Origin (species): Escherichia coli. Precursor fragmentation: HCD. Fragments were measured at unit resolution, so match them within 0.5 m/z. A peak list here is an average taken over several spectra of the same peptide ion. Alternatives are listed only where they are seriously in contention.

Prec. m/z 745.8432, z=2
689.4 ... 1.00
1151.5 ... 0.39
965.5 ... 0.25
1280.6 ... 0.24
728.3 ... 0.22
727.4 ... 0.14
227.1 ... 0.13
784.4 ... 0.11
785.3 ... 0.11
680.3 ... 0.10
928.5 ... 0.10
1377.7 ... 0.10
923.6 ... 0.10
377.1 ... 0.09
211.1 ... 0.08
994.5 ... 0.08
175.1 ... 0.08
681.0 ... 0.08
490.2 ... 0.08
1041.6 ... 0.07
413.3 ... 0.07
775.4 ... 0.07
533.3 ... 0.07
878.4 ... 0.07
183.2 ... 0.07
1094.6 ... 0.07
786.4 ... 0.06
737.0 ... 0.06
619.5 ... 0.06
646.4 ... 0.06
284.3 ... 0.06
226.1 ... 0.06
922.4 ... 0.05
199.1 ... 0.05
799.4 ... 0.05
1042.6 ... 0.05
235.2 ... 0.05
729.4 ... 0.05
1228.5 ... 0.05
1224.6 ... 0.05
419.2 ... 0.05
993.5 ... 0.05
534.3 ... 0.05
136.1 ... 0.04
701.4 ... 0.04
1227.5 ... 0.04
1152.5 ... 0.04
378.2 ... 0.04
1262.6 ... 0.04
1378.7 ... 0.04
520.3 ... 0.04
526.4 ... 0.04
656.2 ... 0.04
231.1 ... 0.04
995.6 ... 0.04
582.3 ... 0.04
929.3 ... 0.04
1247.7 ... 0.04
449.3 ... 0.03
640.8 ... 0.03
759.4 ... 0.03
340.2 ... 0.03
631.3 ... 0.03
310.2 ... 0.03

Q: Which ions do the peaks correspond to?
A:
y1+ +R	175.1
y3+ +SD	377.1
y4+ +L	490.2
y7+ +MQE	878.4
y8+ +S	965.5
y9+ +E	1094.6
y10+ +G	1151.5
y11+ +E	1280.6
y11++	640.8
y12+ +P	1377.7
y12++	689.4
b2+ +IP	211.1
b3+ +E	340.2
y11-H2O+	1262.6
y12-H2O++	680.3
a2+	183.2
precursor-H2O++	737.0
y10+ isotope	1152.5
y12+ isotope	1378.7

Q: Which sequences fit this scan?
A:
* IPEGESMQELSDR (prob. 99%)

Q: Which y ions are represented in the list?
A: y1, y3, y4, y7, y8, y9, y10, y11 and y12.

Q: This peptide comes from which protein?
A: Probable phosphoglycerate mutase GpmB (gpmB, P0A7A2), residues 116 to 128.

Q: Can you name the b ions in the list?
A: b2 and b3.

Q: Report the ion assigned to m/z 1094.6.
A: That peak, m/z 1094.6, is y9+: the last 9 residues (ESMQELSDR), charge 1+.